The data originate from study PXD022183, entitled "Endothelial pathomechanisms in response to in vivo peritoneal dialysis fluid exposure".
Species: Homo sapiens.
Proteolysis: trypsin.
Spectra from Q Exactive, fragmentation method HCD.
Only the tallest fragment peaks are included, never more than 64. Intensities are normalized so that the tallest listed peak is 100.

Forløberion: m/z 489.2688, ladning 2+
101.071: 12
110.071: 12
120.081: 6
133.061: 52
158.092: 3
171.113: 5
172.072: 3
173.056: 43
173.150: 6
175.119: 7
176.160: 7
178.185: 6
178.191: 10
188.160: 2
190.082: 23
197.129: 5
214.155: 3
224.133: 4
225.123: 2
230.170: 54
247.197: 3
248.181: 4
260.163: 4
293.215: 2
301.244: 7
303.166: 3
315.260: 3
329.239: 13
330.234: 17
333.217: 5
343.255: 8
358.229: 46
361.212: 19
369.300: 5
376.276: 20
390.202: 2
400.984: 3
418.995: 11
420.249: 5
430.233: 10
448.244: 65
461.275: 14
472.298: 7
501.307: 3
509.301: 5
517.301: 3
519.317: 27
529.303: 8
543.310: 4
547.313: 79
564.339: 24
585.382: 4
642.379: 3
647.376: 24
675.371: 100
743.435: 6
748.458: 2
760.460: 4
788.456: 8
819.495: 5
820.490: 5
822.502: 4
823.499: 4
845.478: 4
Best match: [TMT6plex]-MSVQLGN
Est. probability: 98%
Other contenders: none close
PTMs: a TMT 6/10/11-plex tag on the N-terminus | Formula: C38[13C]4H73N10[15N]O13S | Precursor error: +1.6 ppm | Backbone bonds with an ion: 6 of 6 | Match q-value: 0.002 | From protein: Asporin (ASPN, Q9BXN1) | Protein positions: 371-377 | Specificity: one end was not made by the enzyme | Residues whose order the peaks leave open: none
Ion assignments: 675.371: b4, 547.313: b3, 448.244: b2, 230.170: cleaved tag, 133.061: y1, 173.056: y2-NH3, 519.317: a3, 647.376: a4, 190.082: y2, 361.212: b1, 101.071: Imm-Q, 430.233: b2-H2O, 529.303: b3-H2O, 788.456: b5, 333.217: a1, 171.113: internal LG, 420.249: a2, 760.460: a5, 845.478: b6, 303.166: y3, 172.072: y2-H2O